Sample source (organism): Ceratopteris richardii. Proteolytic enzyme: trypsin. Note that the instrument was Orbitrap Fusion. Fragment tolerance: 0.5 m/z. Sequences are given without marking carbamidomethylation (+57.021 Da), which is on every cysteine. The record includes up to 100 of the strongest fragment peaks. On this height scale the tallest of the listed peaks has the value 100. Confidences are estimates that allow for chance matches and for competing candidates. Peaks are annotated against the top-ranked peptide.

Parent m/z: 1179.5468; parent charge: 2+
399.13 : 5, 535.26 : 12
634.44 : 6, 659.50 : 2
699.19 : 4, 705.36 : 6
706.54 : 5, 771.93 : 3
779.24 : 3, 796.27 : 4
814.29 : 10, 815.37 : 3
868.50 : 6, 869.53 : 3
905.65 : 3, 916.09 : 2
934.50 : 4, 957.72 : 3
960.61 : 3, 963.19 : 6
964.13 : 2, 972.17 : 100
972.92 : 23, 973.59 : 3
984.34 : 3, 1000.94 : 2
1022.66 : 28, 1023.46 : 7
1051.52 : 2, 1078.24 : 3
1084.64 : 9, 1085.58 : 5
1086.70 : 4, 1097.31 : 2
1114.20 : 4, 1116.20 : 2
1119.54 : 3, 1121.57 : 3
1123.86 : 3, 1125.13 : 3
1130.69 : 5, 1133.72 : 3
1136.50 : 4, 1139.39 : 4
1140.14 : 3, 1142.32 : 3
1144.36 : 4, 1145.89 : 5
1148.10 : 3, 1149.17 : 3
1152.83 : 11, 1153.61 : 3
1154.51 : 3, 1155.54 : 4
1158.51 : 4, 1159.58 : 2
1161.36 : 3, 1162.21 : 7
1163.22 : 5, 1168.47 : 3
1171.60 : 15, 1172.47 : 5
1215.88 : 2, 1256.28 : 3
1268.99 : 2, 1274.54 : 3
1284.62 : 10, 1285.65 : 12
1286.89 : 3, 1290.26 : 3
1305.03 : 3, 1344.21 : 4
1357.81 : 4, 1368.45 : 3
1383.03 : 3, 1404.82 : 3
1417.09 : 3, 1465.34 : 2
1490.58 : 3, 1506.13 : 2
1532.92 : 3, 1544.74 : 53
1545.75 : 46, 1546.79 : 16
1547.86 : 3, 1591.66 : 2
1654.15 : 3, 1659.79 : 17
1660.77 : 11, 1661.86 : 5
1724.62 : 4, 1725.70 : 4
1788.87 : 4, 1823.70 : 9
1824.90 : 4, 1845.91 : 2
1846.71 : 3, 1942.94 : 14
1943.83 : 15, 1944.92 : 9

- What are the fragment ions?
  y4 535.26
y5 +V 634.44
y6 +A 705.36
y7 +Y 868.50
y9 +SE 1084.64
y10 +S 1171.60
y11 +L 1284.62
y13 +PY 1544.74
y14 +D 1659.79
y15 +E 1788.87
y16 +G 1845.91
y17 +P 1942.94
y17++ 972.17
y18++ +T 1022.66
b7 699.19
b8 +D 814.29
b12 1274.54
b14 +SE 1490.58
b16 +YA 1724.62
b17 +V 1823.70
y10-NH3 1154.51
b4-NH3 399.13
b8-H2O 796.27
b8 isotope 815.37
y7 isotope 869.53
y9 isotope 1085.58
y10 isotope 1172.47
y13 isotope 1545.75
y14 isotope 1660.77
b16 isotope 1725.70
y17 isotope 1943.83

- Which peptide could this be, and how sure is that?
  GQETPGEDPYLSSEYAVNFVR
Confidence: secure

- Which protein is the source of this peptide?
  Fibronectin type III-like domain-containing protein (KP509_31G017600, A0A8T2QXR9), residues 176 to 196.

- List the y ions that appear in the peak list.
  y4, y5, y6, y7, y9, y10, y11, y13, y14, y15, y16, y17 and y18.

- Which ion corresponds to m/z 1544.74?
  The signal at m/z 1544.74 corresponds to y13, namely the last 13 residues (PYLSSEYAVNFVR), charge 1+.